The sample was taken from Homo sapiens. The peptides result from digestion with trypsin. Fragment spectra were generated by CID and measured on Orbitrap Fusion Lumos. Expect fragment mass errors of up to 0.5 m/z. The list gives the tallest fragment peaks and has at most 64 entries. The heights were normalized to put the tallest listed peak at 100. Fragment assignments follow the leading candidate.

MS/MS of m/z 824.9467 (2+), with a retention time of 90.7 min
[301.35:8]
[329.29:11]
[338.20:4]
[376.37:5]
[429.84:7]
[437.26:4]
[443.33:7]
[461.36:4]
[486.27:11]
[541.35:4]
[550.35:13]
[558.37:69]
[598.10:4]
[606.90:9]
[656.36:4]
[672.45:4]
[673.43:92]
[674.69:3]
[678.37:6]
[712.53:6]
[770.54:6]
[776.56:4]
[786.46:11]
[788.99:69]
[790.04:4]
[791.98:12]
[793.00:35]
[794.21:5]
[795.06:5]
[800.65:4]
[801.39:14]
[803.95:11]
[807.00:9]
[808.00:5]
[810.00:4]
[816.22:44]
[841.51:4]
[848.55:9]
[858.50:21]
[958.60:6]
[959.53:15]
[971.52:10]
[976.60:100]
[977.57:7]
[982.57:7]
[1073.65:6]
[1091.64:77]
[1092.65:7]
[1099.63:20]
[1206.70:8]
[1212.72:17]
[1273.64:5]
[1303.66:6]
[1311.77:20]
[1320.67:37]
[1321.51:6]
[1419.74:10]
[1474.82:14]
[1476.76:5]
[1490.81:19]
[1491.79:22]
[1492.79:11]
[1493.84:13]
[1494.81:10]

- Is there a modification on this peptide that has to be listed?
  Yes, as follows: a TMT 6/10/11-plex tag on the N-terminus.

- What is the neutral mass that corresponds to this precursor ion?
  1647.879 Da [(m/z − 1.00728) × 2].

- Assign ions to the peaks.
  {"y2 +YR": 338.20, "y3 +V": 437.26, "y4 +L": 550.35, "y5 +Q": 678.37, "y7 +GL": 848.55, "y8 +Q": 976.60, "y9 +D": 1091.64, "y10 +D": 1206.70, "y11 +N": 1320.67, "b1 +[+229.1629]-V": 329.29, "b2 +N": 443.33, "b3 +D": 558.37, "b4 +D": 673.43, "b5 +Q": 801.39, "b6 +G": 858.50, "b7 +L": 971.52, "b8 +Q": 1099.63, "b9 +L": 1212.72, "b10 +V": 1311.77, "b11 +Y": 1474.82, "y8-18": 958.60, "y8-17": 959.53, "y9-18": 1073.65, "y11-17": 1303.66, "b3-17": 541.35, "b4-17": 656.36, "b6-17": 841.51, "a1": 301.35, "prec-18^2": 816.22, "y8+i": 977.57, "y9+i": 1092.65, "y11+i": 1321.51}

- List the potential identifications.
  [+229.1629]-VNDDQGLQLVYR - secure, 99%

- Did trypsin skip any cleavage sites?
  None present.

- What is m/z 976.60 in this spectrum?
  The peak at m/z 976.60 belongs to y8, i.e. the last 8 residues (QGLQLVYR), charge 1+.